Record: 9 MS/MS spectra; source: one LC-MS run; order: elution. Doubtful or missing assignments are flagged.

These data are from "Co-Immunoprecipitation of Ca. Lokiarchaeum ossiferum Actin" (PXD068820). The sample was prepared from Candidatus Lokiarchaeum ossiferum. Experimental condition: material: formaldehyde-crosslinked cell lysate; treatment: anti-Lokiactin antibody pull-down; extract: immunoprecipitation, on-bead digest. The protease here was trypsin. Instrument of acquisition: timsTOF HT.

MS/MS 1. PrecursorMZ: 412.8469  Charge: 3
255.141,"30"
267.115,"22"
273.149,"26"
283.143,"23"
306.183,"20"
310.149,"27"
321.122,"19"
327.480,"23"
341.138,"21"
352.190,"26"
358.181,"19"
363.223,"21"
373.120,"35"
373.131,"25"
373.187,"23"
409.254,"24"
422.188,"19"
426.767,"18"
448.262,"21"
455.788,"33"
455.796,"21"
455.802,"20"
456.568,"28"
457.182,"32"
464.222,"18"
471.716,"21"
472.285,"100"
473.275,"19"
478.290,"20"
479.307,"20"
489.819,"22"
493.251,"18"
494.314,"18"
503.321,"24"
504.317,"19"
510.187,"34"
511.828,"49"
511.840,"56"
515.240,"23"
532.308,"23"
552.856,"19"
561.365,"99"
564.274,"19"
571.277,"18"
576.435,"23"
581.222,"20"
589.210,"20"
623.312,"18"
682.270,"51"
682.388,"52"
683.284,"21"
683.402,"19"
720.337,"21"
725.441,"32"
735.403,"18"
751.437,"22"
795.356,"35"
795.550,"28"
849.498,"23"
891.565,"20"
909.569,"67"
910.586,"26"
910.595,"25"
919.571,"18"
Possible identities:
1. MYFLTAHHC(cam)G (confidence 90%)
Identified fragments: a2 (267.12) | y3 (373.13) | y8++ (471.72) | y4 (510.19) | y5 (581.22) | y6 (682.27) | y7 (795.36)

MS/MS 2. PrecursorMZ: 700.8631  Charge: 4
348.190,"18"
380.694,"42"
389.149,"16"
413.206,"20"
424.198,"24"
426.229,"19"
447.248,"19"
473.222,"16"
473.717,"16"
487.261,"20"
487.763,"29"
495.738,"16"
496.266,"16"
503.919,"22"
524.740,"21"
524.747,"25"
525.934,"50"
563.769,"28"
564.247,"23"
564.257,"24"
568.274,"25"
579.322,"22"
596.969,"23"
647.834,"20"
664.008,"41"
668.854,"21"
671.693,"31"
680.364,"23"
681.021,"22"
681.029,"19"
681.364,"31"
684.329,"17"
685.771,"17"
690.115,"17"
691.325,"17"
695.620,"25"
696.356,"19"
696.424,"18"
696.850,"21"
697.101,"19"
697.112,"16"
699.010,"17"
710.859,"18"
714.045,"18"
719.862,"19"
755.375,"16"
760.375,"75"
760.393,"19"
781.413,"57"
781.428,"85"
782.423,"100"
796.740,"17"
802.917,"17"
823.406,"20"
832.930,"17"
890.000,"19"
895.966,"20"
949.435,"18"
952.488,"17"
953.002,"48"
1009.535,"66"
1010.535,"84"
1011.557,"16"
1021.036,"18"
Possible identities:
1. ELGLNREVTNVHGSGIGLGHPVGCTGAR (confidence 55%)
Identified fragments: y8++ (380.69) | b8-H2O++ (447.25) | y17+++ (525.93) | y6 (564.26) | y19+++ (596.97) | y14++ (647.83) | b20+++ (681.02) | p-H2O++++ (696.36) | y16-H2O++ (710.86) | y16++ (719.86) | y8 (760.38) | y24+++ (796.74) | b19++ (952.49) | b20++ (1021.04)

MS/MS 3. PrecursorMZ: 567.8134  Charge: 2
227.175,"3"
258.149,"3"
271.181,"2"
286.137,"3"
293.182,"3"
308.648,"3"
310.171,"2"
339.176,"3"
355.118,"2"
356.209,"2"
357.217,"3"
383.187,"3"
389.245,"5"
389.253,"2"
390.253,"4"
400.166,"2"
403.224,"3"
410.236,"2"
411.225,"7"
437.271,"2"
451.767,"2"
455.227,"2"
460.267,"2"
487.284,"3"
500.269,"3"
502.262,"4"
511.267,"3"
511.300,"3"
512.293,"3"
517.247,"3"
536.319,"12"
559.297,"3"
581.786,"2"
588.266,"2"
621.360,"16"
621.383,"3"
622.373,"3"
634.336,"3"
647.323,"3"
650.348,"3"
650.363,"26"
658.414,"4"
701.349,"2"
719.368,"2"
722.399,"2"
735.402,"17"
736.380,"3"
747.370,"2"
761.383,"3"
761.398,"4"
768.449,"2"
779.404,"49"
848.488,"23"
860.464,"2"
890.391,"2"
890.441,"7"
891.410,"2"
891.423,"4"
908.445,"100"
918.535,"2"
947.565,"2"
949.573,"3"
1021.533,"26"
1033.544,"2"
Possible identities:
1. DAVLNPLTYK selected as M+1 (confidence 90%)
Identified fragments: a3 (258.15) | b3 (286.14) | y2 (310.17) | y3 (411.23) | y5 (621.36) | y6 (735.40) | y7 (848.49) | y8 (947.57)

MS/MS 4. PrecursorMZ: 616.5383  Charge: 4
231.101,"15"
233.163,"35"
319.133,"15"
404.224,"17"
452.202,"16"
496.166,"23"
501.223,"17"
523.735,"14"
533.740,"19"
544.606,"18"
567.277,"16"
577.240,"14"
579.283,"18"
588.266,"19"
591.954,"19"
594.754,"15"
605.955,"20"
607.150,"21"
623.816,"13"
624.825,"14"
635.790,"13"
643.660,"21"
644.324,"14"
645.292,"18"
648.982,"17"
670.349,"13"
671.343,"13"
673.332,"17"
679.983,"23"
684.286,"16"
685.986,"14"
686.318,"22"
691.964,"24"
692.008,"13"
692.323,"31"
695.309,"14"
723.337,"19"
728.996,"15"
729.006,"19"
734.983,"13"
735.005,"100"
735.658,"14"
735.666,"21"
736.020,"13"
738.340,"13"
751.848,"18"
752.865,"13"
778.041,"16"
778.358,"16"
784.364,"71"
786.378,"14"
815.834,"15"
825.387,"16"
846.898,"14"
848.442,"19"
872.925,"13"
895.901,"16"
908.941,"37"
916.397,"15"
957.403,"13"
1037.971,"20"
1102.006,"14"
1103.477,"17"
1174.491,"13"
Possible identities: no reliable match

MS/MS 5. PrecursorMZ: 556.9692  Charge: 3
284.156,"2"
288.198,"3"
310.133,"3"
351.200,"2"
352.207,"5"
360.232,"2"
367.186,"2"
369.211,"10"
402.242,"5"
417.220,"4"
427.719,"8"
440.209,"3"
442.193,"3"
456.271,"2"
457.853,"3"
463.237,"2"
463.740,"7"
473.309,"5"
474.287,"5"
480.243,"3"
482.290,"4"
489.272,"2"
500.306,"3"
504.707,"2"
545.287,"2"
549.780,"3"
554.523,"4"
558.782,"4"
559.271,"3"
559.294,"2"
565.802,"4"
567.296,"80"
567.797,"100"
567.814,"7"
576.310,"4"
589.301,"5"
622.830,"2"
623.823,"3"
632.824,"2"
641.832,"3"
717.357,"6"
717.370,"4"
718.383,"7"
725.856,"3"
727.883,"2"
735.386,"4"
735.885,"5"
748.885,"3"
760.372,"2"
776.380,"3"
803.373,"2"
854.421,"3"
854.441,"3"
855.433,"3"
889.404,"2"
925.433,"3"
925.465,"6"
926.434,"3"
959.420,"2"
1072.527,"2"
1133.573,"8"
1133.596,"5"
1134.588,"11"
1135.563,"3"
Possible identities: no reliable match

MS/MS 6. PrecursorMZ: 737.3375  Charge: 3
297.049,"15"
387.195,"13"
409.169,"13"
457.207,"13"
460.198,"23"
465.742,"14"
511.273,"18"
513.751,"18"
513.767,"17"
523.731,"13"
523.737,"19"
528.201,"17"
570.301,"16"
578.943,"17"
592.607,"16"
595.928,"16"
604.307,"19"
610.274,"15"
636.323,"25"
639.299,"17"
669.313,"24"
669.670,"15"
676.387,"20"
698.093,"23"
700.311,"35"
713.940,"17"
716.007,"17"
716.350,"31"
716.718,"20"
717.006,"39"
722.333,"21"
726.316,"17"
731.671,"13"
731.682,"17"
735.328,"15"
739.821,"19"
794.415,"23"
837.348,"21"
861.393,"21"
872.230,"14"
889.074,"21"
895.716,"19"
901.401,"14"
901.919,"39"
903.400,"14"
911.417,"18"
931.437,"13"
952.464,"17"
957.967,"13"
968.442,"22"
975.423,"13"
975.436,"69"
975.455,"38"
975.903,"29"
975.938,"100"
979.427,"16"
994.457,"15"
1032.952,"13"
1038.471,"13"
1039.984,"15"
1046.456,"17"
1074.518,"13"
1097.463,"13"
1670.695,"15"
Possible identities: unknown

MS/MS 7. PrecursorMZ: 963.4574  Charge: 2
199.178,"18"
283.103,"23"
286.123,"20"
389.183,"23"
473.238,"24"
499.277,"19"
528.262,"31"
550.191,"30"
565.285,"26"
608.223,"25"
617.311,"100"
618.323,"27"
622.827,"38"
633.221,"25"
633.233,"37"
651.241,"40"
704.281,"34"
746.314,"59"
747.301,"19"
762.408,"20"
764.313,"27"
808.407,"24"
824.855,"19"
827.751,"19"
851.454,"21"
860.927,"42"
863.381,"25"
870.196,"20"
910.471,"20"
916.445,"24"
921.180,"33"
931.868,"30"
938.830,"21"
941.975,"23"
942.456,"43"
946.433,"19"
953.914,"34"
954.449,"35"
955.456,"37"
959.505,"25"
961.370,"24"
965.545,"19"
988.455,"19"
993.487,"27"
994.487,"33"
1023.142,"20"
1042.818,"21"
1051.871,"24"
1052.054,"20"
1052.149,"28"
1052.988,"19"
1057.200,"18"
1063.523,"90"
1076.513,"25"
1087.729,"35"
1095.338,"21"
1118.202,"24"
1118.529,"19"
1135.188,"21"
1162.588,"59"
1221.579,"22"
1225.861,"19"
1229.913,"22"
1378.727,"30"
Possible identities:
1. (carb)-YDNNTLVADDAHLFFK (confidence 30%)
Identified fragments: b4 (550.19) | b5-H2O (633.22) | b5 (651.24) | b6-H2O (746.31) | b6-NH3 (747.30) | b6 (764.31) | b7 (863.38) | p-H2O++ (954.45) | y9 (1063.52) | y10 (1162.59)

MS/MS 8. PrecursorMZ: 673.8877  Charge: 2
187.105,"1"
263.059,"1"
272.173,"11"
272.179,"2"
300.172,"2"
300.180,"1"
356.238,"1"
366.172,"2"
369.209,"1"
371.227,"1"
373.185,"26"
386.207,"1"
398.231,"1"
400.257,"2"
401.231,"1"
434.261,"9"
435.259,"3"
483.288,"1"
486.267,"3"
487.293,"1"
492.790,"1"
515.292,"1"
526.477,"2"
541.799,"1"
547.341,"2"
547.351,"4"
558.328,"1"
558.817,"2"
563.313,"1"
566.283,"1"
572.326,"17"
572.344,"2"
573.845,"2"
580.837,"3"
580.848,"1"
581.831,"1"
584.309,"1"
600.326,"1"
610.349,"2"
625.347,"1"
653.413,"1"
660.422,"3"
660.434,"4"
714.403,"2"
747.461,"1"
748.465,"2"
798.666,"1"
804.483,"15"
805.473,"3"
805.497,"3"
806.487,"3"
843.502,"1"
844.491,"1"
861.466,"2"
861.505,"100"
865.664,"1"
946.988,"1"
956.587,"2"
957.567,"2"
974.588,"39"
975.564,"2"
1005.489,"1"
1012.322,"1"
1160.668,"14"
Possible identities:
1. SVWIGGSILSSLK (confidence 99%)
Identified fragments: b2 (187.11) | int. WI (300.17) | int. GSIL (371.23) | b3 (373.19) | y4 (434.26) | b4 (486.27) | y5 (547.34) | y11-NH3++ (572.33) | y11++ (580.84) | y6 (660.43) | y7 (747.46) | y8 (804.48) | y9 (861.51) | y10-H2O (956.59) | y10-NH3 (957.57) | y10 (974.59) | y11 (1160.67)

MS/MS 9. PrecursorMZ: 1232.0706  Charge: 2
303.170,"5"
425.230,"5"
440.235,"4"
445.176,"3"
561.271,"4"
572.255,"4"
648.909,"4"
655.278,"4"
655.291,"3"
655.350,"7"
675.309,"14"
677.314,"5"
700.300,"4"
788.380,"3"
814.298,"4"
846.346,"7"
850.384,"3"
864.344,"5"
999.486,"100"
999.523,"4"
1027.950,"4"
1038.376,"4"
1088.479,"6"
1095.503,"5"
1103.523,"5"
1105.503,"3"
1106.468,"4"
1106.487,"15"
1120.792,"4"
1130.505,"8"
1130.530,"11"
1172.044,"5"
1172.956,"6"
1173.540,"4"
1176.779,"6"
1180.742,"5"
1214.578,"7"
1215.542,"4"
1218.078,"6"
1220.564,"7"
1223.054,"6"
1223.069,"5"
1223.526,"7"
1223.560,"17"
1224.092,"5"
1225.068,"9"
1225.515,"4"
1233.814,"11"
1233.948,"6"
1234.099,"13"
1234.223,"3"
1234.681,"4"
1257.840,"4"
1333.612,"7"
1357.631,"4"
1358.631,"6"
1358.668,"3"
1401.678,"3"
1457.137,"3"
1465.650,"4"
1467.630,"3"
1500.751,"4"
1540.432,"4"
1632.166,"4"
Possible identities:
1. EQQN(-nh3)AFYEILNMPNLNEEQR (confidence 20%)
2. EQQ(-nh3)NAFYEILNMPNLNEEQR (confidence 10%)
The doubt is over which residue is modified.
Identified fragments (best match): y4 (561.27) | y5 (675.31) | y6 (788.38) | b7-H2O (846.35) | b7 (864.34) | y8 (999.49) | b9-H2O (1088.48) | y18++ (1103.52) | b9 (1106.49) | y9 (1130.53) | p-H2O++ (1223.05) | p-NH3++ (1223.56) | b11 (1333.61)